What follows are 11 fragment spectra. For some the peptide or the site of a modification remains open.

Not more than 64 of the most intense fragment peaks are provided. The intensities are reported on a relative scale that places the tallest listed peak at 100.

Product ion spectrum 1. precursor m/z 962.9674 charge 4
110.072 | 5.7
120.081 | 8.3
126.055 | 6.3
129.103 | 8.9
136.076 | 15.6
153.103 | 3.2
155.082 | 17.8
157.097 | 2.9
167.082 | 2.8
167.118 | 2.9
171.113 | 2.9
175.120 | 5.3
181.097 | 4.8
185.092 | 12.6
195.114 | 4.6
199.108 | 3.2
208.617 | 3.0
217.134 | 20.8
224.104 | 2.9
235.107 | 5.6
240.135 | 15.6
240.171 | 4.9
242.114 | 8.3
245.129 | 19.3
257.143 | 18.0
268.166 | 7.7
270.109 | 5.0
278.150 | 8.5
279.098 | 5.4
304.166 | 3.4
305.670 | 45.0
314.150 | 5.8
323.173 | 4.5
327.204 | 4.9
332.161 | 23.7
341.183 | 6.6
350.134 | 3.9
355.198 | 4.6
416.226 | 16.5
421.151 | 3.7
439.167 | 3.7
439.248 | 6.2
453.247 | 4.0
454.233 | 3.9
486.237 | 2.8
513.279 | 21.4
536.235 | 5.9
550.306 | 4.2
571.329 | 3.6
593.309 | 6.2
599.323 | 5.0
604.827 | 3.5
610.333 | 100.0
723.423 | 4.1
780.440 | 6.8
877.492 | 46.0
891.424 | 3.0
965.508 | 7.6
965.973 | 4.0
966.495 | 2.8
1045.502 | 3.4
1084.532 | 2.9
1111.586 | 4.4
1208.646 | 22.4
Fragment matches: y(6) at 610.333, y(9) at 877.492, y(6)²⁺ at 305.670, internal-PFS at 332.161, y(12) at 1208.646, y(5) at 513.279, internal-PF-CO at 217.134, internal-PF at 245.129, y(5)²⁺ at 257.143, internal-PG at 155.082, y(4) at 416.226, b(2)-H2O at 240.135, imm. Y at 136.076, internal-SP at 185.092, internal-SPG at 242.114, imm. F at 120.081, internal-PGL at 268.166, y(8) at 780.440, b(3)-H3PO4 at 341.183, y(9)²⁺ at 439.248, y(6)-NH3 at 593.309, internal-PPPED at 536.235, internal-PFS-H2O at 314.150, imm. H at 110.072, internal-AY at 235.107, internal-YD at 279.098, y(1) at 175.120, internal-PFSPGL at 599.323, internal-TP-H2O at 181.097, internal-PP at 195.114, internal-SPGL at 355.198, y(11) at 1111.586, y(7) at 723.423, internal-AYD at 350.134, b(3)-H2O at 421.151, y(12)²⁺ at 604.827, b(19)²⁺ at 1045.502, internal-TP at 199.108, y(4)²⁺ at 208.617, internal-SPG-H2O at 224.104, internal-PP-CO at 167.118, internal-SP-CO at 157.097, internal-AV at 171.113, internal-PFSPG at 486.237, internal-SP-H2O at 167.082
Best hit: EKT(ph)PPPEDAAVNPLHQTLAYDATTPFSPGLPPPSGR, 0.85
Backbone bonds with an ion: 10 of 35 | Stretches of unproven order: E1-A19, Y20-T24, F26-S27, P33-G35

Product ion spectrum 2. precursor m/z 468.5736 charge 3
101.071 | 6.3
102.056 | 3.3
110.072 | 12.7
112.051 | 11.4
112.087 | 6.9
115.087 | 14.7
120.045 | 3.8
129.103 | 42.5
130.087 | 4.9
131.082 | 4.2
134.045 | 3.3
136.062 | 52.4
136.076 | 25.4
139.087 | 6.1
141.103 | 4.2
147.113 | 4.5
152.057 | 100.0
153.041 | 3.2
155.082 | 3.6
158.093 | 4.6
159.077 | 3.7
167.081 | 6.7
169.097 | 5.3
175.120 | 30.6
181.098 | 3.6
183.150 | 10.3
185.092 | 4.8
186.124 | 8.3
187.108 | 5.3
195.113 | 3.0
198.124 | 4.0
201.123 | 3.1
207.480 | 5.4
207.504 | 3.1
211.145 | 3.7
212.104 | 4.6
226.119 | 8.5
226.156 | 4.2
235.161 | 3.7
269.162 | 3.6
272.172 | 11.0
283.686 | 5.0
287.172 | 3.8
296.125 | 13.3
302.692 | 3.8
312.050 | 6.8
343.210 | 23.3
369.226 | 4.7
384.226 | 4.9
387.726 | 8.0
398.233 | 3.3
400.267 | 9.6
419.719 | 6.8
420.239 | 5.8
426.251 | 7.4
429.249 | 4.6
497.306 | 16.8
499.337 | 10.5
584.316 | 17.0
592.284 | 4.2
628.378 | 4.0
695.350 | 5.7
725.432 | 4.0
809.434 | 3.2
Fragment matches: y(1) at 175.120, y(3) at 343.210, y(6)-H3PO4 at 584.316, b(5) at 497.306, y(4)-H3PO4 at 426.251, imm. R-NH3 at 112.087, imm. Q at 101.071, b(4) at 384.226, y(1)-NH3 at 158.093, a(2) at 131.082, b(3) at 287.172, b(2) at 159.077, b(3)-H2O at 269.162, y(8)-H3PO4 at 809.434
Best hit: TGKPIPQSAT(ph)PAR, 0.90 or TGKPIPQS(ph)ATPAR, 0.10
The peaks do not settle the modification site.
Backbone bonds with an ion: 6 of 12 | Stretches of unproven order: T1-G2, P6-T10, P11-A12

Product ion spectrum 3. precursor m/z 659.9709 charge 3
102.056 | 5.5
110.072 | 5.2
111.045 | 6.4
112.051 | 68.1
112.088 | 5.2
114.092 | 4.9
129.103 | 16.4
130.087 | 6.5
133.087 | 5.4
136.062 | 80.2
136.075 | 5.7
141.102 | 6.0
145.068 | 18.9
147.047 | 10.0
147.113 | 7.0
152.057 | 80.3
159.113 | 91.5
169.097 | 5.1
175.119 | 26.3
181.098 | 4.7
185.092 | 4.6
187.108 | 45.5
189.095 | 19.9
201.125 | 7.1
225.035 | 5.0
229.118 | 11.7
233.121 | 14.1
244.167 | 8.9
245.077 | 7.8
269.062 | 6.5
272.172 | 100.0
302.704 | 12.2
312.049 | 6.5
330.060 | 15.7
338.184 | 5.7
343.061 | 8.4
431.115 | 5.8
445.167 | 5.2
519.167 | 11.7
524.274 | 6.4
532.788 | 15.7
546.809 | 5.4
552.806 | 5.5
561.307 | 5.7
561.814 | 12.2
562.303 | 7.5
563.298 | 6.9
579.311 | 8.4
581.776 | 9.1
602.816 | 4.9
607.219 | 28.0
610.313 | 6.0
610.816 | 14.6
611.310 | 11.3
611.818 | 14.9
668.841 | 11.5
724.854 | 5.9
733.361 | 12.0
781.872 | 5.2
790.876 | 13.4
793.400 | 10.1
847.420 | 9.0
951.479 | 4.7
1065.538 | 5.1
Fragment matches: y(2) at 272.172, a(2) at 159.113, b(2) at 187.108, y(1) at 175.119, y(10)-H3PO4²⁺ at 532.788, y(12)-H3PO4²⁺ at 611.818, y(15)-H3PO4²⁺ at 790.876, y(14)-H3PO4²⁺ at 733.361, y(13)-H3PO4²⁺ at 668.841, y(10)²⁺ at 581.776, y(16)-H3PO4²⁺ at 847.420, imm. E at 102.056, imm. R-NH3 at 112.088, b(2)-H2O at 169.097
Best hit: SVIDENGTPTSNGPRT(ph)PR, 0.70 or SVIDENGTPTS(ph)NGPRTPR, 0.10 or SVIDENGTPT(ph)SNGPRTPR, 0.05
The peaks do not settle the modification site.

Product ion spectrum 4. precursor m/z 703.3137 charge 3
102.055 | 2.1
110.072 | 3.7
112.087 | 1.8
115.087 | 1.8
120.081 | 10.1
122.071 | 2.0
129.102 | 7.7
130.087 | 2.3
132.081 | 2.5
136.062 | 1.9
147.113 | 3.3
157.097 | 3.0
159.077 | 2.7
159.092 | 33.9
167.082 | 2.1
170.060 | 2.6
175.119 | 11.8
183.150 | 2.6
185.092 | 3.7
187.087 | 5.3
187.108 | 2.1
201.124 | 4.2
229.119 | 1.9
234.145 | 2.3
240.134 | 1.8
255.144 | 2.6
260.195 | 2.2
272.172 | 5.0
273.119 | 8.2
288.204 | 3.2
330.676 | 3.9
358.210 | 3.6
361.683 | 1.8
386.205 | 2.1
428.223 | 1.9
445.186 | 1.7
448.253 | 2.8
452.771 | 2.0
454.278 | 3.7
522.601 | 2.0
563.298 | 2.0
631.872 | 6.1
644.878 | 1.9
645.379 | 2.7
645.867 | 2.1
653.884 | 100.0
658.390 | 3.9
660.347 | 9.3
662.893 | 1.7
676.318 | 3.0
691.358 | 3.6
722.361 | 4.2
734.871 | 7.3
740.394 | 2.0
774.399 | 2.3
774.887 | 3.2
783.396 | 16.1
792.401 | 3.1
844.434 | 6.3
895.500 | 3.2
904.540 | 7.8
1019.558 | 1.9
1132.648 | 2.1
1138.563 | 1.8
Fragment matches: imm. W at 159.092, y(15)-H3PO4²⁺ at 783.396, y(1) at 175.119, imm. F at 120.081, y(6) at 660.347, y(14)-H3PO4²⁺ at 734.871, y(8) at 844.434, y(2) at 272.172, y(6)²⁺ at 330.676, y(13)-H3PO4²⁺ at 691.358, y(2)-NH3 at 255.144, y(5) at 563.298, internal-PSSR at 428.223, imm. R-NH3 at 112.087, y(11)-H3PO4 at 1138.563, b(3) at 445.186
Best hit: (pyro)-QFWPSSRPQS(ph)PSPSGFPR, 0.85
Backbone bonds with an ion: 6 of 17 | Stretches of unproven order: Q1-W3, P4-S10, P11-S12, S14-F16

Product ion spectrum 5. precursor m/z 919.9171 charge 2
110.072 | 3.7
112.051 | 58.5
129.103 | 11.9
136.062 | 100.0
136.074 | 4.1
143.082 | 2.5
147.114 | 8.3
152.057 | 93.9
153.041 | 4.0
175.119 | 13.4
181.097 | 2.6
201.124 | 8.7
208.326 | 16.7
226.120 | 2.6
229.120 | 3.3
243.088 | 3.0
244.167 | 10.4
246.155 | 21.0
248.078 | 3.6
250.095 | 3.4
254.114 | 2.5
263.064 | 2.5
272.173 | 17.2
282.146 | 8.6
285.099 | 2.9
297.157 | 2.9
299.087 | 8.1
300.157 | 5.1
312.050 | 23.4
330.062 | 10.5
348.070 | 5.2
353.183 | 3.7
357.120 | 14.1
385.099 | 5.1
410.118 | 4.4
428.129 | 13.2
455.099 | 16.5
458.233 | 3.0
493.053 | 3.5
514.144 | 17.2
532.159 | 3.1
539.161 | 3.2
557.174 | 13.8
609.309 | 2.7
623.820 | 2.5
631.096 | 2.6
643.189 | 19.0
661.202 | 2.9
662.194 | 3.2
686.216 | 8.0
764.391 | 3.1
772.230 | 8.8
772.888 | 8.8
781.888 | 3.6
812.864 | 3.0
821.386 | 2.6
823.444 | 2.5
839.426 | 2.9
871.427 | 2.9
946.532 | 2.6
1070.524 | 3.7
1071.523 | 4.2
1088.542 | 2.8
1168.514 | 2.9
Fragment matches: y(1)-H2O at 129.103, y(2) at 244.167, a(2) at 201.124, b(3)-H2O at 282.146, y(1) at 147.114, b(3) at 300.157, y(11)-H3PO4 isotope at 1071.523, b(4)-H2O at 353.183, y(11)-H3PO4 at 1070.524, b(2) at 229.120, b(5) at 458.233, y(11) at 1168.514
Best hit: EVAASNVSGGESRPSS(ph)PK, 0.35 or EVAASNVSGGES(ph)RPSSPK, 0.20 or EVAASNVSGGESRPS(ph)SPK, 0.20 or EVAASNVS(ph)GGESRPSSPK, 0.10
The peaks do not settle the modification site.

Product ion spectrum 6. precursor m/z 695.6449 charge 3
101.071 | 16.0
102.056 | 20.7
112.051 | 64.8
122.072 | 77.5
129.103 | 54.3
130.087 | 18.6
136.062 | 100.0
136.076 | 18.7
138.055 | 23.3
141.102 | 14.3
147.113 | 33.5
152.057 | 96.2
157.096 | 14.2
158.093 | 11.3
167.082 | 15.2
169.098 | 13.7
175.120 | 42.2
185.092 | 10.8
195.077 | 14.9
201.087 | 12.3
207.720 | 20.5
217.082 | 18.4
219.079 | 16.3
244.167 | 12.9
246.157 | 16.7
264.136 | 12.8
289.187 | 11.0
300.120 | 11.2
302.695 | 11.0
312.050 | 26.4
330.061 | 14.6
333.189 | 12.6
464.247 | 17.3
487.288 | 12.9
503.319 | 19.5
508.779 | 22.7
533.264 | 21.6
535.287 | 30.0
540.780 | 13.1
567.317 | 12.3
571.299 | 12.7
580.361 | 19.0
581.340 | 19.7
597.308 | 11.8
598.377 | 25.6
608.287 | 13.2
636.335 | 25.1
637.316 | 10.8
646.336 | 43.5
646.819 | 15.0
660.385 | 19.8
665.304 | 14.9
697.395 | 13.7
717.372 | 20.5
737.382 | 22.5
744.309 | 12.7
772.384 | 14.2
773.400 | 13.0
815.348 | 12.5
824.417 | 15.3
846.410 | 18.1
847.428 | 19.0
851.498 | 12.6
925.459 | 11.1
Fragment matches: b(6)-H3PO4 at 646.336, y(1) at 175.120, y(5) at 535.287, y(6) at 636.335, y(7) at 737.382, imm. E at 102.056, b(7)-H3PO4 at 717.372, imm. Y at 136.076, b(8)-H3PO4 at 846.410, y(4) at 464.247, y(8) at 824.417, b(6) at 744.309, b(7) at 815.348, y(1)-NH3 at 158.093, y(9) at 925.459
Best hit: RSYS(ph)GLAETDTSTTATSTR, 0.55 or RS(ph)YSGLAETDTSTTATSTR, 0.40
The peaks do not settle the modification site.

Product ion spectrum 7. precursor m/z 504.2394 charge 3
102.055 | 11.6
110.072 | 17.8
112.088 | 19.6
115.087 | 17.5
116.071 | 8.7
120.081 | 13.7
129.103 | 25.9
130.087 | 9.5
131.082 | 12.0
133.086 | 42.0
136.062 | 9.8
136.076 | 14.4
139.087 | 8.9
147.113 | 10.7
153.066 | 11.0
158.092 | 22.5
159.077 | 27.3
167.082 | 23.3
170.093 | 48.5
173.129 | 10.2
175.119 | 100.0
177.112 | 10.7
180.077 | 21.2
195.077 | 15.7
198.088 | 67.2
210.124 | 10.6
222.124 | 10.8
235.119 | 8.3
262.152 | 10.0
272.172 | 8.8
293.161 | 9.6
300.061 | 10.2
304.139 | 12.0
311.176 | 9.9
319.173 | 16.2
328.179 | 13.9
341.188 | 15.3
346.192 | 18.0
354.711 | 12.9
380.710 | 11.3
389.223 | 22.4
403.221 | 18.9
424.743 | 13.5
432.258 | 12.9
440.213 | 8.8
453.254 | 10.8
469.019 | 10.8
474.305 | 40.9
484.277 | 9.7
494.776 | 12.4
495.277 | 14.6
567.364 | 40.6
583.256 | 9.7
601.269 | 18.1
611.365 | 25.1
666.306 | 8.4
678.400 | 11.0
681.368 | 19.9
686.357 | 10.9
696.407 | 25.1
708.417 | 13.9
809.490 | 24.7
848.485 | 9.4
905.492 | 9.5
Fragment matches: y(1) at 175.119, y(1)-NH3 at 158.092, imm. R-NH3 at 112.088, b(6) at 601.269, y(3) at 319.173, y(4) at 432.258, imm. E at 102.055, b(6)-H2O at 583.256
Best hit: NGRGESITS(ph)PISGR, 0.75 or NGRGESIT(ph)SPISGR, 0.15
The peaks do not settle the modification site.

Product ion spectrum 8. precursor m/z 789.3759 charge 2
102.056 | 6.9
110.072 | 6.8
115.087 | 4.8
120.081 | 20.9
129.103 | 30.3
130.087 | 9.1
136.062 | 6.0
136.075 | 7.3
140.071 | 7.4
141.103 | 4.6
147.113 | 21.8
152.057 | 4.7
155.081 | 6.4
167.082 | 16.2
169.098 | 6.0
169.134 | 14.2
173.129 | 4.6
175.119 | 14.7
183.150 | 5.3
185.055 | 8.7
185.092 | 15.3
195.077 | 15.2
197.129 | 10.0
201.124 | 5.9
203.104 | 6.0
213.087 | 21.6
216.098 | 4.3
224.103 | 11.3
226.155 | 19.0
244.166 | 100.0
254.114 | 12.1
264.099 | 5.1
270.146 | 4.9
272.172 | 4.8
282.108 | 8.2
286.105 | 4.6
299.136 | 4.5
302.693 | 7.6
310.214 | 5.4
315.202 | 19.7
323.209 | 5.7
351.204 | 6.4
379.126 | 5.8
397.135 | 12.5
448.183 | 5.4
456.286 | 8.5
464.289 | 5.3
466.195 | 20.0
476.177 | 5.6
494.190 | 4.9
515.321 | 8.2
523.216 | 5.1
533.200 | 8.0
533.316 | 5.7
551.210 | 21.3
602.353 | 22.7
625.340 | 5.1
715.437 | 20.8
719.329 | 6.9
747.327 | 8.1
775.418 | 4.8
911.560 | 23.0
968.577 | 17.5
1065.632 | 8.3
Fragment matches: y(2) at 244.166, y(1)-H2O at 129.103, y(9) at 911.560, y(6) at 602.353, y(1) at 147.113, b(2)-H2O at 213.087, y(7) at 715.437, y(3) at 315.202, y(2)-H2O at 226.155, y(10) at 968.577, internal-PV-CO at 169.134, internal-PV at 197.129, y(1)-NH3 at 130.087, y(9)²⁺ at 456.286, y(11) at 1065.632, y(5) at 515.321, a(1) at 102.056, internal-PG at 155.081, internal-PGPV at 351.204, a(2) at 203.104, internal-AP at 169.098, internal-LS at 201.124, y(11)²⁺ at 533.316, internal-PVL at 310.214, internal-PGPVL at 464.289, y(13)-H3PO4²⁺ at 625.340, internal-LS-CO at 173.129, internal-AP-CO at 141.103
Best hit: ETDS(ph)PGPVLSSLAPK, 0.95 or ET(ph)DSPGPVLSSLAPK, 0.05
The peaks do not settle the modification site.
Backbone bonds with an ion: 9 of 14 | Stretches of unproven order: E1-S4, P7-V8, S11-L12

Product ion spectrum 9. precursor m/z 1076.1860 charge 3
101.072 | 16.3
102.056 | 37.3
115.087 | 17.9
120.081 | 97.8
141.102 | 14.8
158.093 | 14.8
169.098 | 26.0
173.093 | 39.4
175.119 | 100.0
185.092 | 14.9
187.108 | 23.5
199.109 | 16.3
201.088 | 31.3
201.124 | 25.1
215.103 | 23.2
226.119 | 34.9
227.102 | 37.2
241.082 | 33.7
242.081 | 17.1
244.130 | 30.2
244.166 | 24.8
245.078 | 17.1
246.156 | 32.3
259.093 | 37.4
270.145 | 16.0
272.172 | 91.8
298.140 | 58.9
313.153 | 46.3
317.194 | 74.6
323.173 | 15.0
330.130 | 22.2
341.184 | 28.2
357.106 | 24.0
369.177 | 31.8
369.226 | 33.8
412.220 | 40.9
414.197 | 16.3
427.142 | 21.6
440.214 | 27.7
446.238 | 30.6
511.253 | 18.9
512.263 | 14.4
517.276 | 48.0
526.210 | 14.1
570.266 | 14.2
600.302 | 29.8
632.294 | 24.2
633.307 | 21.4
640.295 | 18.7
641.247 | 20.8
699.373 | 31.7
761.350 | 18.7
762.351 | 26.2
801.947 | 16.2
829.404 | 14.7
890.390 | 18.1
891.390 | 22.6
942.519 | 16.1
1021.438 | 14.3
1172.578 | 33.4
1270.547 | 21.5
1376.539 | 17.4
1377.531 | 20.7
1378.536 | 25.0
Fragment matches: y(1) at 175.119, imm. F at 120.081, y(2) at 272.172, b(4)-H2O at 313.153, b(5)-H2O at 412.220, b(2) at 173.093, b(3)-H2O at 226.119, y(11)-H3PO4 at 1172.578, y(4) at 446.238, b(3) at 244.130, internal-PSSSLQ at 600.302, y(11) at 1270.547, internal-PSTQ at 414.197, imm. Q at 101.072, y(1)-NH3 at 158.093
Best hit: TAASVPSSSLQVPSTQSSIQPQFDS(ph)LGSSPR, 0.60

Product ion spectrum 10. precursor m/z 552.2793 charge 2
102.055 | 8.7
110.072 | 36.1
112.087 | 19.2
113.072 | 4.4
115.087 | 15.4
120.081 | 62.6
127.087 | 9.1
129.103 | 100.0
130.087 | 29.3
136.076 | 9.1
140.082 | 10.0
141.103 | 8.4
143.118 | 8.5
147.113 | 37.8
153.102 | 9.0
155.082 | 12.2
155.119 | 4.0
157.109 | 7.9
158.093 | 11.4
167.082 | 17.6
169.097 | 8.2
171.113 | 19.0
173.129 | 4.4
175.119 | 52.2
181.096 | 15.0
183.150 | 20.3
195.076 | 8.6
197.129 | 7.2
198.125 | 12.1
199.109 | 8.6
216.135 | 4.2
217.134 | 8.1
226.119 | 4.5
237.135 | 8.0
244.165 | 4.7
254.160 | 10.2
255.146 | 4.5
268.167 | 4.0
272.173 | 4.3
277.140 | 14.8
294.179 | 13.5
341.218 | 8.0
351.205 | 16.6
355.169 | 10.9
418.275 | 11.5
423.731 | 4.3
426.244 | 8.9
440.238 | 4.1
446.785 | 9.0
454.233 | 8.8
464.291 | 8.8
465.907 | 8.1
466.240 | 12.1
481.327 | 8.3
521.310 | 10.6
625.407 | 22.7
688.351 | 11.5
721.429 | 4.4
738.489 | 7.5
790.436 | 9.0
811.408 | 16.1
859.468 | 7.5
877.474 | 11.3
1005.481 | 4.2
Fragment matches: y(1)-H2O at 129.103, imm. F at 120.081, y(1) at 147.113, y(1)-NH3 at 130.087, y(3) at 351.205, y(2) at 294.179, b(2)-H2O at 198.125, y(9)-H3PO4 at 877.474, y(5) at 521.310, y(8)-H3PO4 at 790.436, y(4) at 464.291, b(2)-NH3 at 199.109, internal-LGLG at 341.218, b(9)-H3PO4 at 859.468, y(7) at 721.429, b(2) at 216.135
Best hit: KSS(ph)SLGLGFK, 0.90 or KSSS(ph)LGLGFK, 0.05
The peaks do not settle the modification site.
Backbone bonds with an ion: 7 of 9 | Stretches of unproven order: K1-S2, S4-L5

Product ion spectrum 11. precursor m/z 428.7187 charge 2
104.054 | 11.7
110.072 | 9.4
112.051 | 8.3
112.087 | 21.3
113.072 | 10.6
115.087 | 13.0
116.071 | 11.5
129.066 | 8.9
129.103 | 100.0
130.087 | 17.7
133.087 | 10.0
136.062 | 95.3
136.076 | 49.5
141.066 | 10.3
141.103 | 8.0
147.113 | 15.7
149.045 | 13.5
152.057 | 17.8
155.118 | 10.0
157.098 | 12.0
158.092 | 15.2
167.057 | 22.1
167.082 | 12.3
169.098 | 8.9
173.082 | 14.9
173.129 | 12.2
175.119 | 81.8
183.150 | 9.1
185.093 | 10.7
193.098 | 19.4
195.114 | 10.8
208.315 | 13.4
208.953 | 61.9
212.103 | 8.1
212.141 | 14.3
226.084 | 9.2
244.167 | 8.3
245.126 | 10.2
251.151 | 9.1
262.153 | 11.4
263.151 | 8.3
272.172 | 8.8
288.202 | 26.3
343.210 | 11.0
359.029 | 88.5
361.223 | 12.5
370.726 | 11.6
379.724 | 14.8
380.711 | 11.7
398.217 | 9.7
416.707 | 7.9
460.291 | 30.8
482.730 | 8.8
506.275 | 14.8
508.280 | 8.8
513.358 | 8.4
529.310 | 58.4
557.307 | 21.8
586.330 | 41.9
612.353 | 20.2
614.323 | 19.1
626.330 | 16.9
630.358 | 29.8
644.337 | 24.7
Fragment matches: y(1) at 175.119, y(5)-H3PO4 at 529.310, y(4) at 460.291, y(6)-H3PO4 at 630.358, imm. R-NH3 at 112.087, y(1)-NH3 at 158.092, precursor-H3PO4²⁺ at 379.724, b(2)-H2O at 212.141, y(3) at 361.223, y(2) at 262.153, y(3)-H2O at 343.210, y(2)-NH3 at 245.126
Best hit: KTS(ph)VVSR, 0.90 or KT(ph)SVVSR, 0.05
The peaks do not settle the modification site.
Backbone bonds with an ion: 4 of 6 | Stretches of unproven order: K1-S3

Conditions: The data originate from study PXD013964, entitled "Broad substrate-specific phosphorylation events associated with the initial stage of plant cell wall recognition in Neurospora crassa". Biological source: Neurospora crassa. The peptides result from digestion with trypsin. Instrument used: Q Exactive.